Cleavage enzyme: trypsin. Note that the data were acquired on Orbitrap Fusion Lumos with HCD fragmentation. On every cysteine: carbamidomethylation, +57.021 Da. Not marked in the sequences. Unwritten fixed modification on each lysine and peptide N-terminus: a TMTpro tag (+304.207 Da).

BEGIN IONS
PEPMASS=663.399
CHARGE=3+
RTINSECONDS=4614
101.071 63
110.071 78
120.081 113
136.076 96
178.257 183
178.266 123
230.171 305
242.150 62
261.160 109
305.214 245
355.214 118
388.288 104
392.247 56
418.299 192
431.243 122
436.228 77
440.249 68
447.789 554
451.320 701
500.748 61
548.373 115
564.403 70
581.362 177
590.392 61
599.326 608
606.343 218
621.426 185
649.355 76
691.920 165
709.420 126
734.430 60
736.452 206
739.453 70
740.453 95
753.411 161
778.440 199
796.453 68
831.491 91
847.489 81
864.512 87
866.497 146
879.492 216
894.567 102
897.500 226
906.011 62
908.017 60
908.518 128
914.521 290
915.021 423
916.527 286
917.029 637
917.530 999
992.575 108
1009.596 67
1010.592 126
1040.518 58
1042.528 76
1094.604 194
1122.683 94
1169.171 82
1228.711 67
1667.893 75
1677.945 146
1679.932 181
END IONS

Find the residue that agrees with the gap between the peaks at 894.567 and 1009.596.
The distance between the peaks is 115.029, which fits the residue mass of aspartate (D), 115.027.

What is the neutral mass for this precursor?
The calculation (m/z − 1.00728) × 3 returns 1987.175 Da.

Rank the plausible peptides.
SVDFLLDSSLRK
Match confidence: 95%

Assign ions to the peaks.
y1: 451.320
y5 2+: 447.789
whole tag: 305.214
b3: 606.343
b7: 1094.604
y9 2+: 691.920
b4: 753.411
b5: 866.497
immonium F: 120.081
y6-NH3: 992.575
y5: 894.567
y7: 1122.683
y6: 1009.596
y2-NH3: 590.392
b1: 392.247
Another precursor seems to contribute: LYQSTLLQDGLK [z=3] - y2 564.403, b2 581.362, y3 621.426, b3 709.420, y4 736.452, b4 796.453, y5 864.512, b5 897.500